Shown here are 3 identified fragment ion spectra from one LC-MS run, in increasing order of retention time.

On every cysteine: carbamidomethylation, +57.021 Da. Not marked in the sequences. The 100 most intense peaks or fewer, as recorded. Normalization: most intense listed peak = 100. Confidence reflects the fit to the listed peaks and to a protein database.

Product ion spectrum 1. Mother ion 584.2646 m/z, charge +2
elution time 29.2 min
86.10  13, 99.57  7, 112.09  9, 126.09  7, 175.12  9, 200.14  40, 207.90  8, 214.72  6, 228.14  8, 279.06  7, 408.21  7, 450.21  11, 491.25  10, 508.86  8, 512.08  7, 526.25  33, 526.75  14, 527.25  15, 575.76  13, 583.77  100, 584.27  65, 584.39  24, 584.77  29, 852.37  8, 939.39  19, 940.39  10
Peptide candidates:
- NLSEDEASSSK with an M+1 precursor (85%)
PTMs: none
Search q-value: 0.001
Stretches of unproven order: N1-L2, E4-A7, S8-K11
Fragment matches:
- 408.21: y4
- 852.37: y8
- 939.39: y9
- 228.14: b2
- 200.14: a2
- 86.10: L/I immonium
- 940.39: y9 M+1

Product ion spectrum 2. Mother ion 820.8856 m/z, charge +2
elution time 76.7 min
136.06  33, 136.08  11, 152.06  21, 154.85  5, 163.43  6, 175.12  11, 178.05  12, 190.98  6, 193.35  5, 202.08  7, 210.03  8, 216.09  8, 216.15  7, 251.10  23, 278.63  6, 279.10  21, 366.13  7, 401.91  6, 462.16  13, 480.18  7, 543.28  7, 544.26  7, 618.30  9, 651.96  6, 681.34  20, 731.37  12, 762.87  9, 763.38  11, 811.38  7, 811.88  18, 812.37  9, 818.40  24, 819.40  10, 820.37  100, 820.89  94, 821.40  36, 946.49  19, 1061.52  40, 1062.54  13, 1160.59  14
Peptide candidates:
- DYSNVDKSLNEAER with an M+1 precursor (99%)
PTMs: none
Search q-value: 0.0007
Stretches of unproven order: L9-E13
Fragment matches:
- 175.12: y1
- 731.37: y6
- 818.40: y7
- 946.49: y8
- 1061.52: y9
- 1160.59: y10
- 681.34: y12²⁺
- 762.87: y13²⁺
- 279.10: b2
- 366.13: b3
- 480.18: b4
- 462.16: b4-H2O
- 251.10: a2
- 811.38: precursor-H2O²⁺
- 811.88: precursor-NH3²⁺
- 202.08: SN internal
- 136.08: Y immonium
- 812.37: precursor-NH3²⁺ M+1

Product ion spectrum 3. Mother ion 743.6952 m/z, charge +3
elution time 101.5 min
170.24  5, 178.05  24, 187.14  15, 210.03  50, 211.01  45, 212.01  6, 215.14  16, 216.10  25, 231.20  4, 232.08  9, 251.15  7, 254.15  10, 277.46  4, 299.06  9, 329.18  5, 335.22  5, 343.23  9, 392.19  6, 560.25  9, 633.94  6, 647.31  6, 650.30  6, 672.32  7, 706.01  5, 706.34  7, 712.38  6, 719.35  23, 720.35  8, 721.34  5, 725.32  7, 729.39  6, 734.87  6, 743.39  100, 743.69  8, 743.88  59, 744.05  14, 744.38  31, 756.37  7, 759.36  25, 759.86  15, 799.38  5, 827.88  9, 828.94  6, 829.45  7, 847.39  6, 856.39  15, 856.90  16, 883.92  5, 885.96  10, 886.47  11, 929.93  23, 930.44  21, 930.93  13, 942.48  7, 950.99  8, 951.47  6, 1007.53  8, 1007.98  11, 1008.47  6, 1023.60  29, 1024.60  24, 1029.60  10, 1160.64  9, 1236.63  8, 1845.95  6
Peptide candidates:
- LTGVFGHPVSDREN(deam)SMTAGPR (85%)
PTMs: deamidation on N14
Mass error: -0.3 ppm
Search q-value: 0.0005
Stretches of unproven order: L1-T2, G3-V4, P8-N14, M16-R21
Fragment matches:
- 719.35: y7
- 759.36: y14²⁺
- 827.88: y15²⁺
- 856.39: y16²⁺
- 929.93: y17²⁺
- 1007.98: y19²⁺
- 672.32: y19³⁺
- 215.14: b2
- 712.38: b7
- 799.38: b15²⁺
- 847.39: y16-H2O²⁺
- 254.15: b3-H2O
- 187.14: a2
- 743.69: precursor³⁺
- 720.35: y7 M+1
- 759.86: y14²⁺ M+1
- 856.90: y16²⁺ M+1
- 930.44: y17²⁺ M+1

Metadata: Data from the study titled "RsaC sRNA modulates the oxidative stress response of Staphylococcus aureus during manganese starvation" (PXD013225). The biological material was derived from Staphylococcus aureus. Cytoplasmic protein extracts from cells grown 6 h, trypsin digestion, label-free spectral count nanoLC-MS/MS (TripleTOF 5600 or Q Exactive), in triplicate. Conditions of this sample: material: cytoplasmic proteins; method: label-free nanoLC-MS/MS. Digestion protease: trypsin.